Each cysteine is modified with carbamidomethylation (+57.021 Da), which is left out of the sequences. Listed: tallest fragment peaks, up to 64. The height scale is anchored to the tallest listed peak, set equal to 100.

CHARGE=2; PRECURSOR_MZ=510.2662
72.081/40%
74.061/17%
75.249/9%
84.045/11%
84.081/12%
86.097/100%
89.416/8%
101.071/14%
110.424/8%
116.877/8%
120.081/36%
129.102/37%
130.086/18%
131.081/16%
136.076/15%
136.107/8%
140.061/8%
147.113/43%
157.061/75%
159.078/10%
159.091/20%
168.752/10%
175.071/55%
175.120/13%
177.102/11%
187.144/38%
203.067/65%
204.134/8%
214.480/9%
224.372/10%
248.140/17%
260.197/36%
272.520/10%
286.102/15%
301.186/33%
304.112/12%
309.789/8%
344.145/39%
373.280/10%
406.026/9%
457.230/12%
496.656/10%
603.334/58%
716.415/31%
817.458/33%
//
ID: SDTLDDLLK
Confidence in the match: confident
Monoisotopic mass: 1018.5183 Da; Explained intensity: 56%; Precursor neutral mass: 1018.518 Da; Residues the ladder does not order: S1-D2
What each peak is:
immonium T: 74.06
immonium K-NH3: 84.08
immonium L/I: 86.10
y1-H2O+: 129.10
y1-NH3+: 130.09
y1+: 147.11
a2+: 175.07
b2+: 203.07
y2+: 260.20
b3-H2O+: 286.10
b3+: 304.11
int. LDD: 344.15
y3+: 373.28
int. LDDL: 457.23
y5+: 603.33
y6+: 716.42
y7+: 817.46

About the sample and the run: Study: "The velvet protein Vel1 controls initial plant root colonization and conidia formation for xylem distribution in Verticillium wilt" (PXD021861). The sample analysed here came from Verticillium dahliae JR2. The protease used was trypsin. MS instrument: Q Exactive HF. These are deconvoluted peaks, so an ion of higher charge, the precursor included, can appear at its 1+ m/z.